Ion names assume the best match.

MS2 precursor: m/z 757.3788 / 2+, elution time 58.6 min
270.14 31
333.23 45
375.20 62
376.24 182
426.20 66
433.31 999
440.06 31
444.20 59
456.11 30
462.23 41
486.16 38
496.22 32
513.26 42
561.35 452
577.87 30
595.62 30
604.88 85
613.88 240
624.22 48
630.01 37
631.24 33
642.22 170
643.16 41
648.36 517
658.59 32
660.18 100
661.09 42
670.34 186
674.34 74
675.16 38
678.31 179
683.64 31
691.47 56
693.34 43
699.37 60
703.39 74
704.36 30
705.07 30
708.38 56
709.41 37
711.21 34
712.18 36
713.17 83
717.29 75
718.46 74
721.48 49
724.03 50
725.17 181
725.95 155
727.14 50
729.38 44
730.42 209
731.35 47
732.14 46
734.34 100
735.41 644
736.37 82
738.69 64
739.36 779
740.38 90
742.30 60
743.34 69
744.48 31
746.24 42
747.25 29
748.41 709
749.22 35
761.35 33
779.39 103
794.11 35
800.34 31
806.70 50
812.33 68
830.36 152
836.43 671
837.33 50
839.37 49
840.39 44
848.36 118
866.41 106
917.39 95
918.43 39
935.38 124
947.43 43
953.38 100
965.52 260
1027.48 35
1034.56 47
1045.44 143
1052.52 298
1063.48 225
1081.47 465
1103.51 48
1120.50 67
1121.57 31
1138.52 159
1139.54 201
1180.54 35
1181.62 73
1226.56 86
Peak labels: 376.24 (y1 +K(tmt)), 433.31 (y2 +G), 561.35 (y3 +Q), 648.36 (y4 +S), 735.41 (y5 +S), 836.43 (y6 +T), 965.52 (y7 +E), 1052.52 (y8 +S), 1139.54 (y9 +S), 1226.56 (y10 +S), 613.88 (y10++), 670.34 (y11++ +L), 375.20 (b4), 462.23 (b5 +S), 678.31 (b7 +SE), 779.39 (b8 +T), 866.41 (b9 +S), 953.38 (b10 +S), 1081.47 (b11 +Q), 1138.52 (b12 +G), 947.43 (y7-H2O), 1034.56 (y8-H2O), 604.88 (y10-H2O++), 270.14 (b3-H2O), 444.20 (b5-H2O), 660.18 (b7-H2O), 761.35 (b8-H2O), 848.36 (b9-H2O), 935.38 (b10-H2O), 1063.48 (b11-H2O), 1120.50 (b12-H2O), 748.41 (precursor-H2O++), 661.09 (b7-H2O iso1), 736.37 (y5 iso1), 837.33 (y6 iso1)
Sequence: SSLSSSETSSQGK(tmt)
Assignment confidence: 99%
Close rivals: n/a
PTMs: a TMT 6/10/11-plex tag on K13 | Calculated monoisotopic mass: 1512.7470 Da | Matched intensity: 63% | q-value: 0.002 | Neutral mass: 1512.743 Da

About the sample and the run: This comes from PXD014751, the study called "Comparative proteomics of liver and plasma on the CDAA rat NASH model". Species of origin: Rattus norvegicus. Experimental condition: strain: Han Wistar (RjHan:WI); time: 12 weeks on diet; diet: CDAA and CSAA animals mixed in one TMT plex. The protease used was trypsin. The fragmentation method was CID, and the measurements were made on Orbitrap Fusion Lumos. Fragment tolerance: 0.5 m/z.